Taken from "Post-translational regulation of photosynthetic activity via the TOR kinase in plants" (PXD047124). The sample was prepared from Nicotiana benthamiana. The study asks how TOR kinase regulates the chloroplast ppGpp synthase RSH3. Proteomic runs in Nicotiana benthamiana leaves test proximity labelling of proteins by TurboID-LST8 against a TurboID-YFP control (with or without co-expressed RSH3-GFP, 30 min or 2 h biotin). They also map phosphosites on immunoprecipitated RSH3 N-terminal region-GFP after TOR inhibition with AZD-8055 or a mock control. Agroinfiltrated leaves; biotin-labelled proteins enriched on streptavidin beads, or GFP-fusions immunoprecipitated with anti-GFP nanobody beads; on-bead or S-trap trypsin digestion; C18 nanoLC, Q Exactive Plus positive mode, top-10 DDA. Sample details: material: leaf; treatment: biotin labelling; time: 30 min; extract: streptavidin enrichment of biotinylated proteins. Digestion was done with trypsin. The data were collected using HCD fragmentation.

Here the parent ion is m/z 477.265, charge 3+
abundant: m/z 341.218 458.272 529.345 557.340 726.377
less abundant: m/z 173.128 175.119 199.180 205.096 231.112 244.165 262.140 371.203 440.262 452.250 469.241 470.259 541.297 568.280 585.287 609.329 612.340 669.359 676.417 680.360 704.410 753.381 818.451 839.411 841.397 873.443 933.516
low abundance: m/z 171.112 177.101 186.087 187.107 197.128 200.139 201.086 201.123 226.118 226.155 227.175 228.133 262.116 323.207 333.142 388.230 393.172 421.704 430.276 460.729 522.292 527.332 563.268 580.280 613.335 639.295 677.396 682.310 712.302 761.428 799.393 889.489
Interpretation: RLTSVFGGAAEPPK
Chance of being right: 99%
Other possibilities: none
Formula: C64H104N18O19
Explained intensity: 70%
Bonds covered: 9 of 13
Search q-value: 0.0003
Residues the ladder does not order: R1-S4, P13-K14
Ion assignments:
171.112 → y3(2+)
177.101 → int. FG-CO
186.087 → int. GGA
187.107 → int. SV
201.086 → int. AE
205.096 → int. FG
226.155 → y2-H2O
244.165 → y2
262.116 → int. FGG
323.207 → y3-H2O
341.218 → y3
430.276 → a4
440.262 → b4-H2O
452.250 → y4-H2O
458.272 → b4
470.259 → y4
529.345 → a5
541.297 → y5
557.340 → b5
612.340 → y6
669.359 → y7
676.417 → a6
704.410 → b6
726.377 → y8
761.428 → b7
818.451 → b8
873.443 → y9
889.489 → b9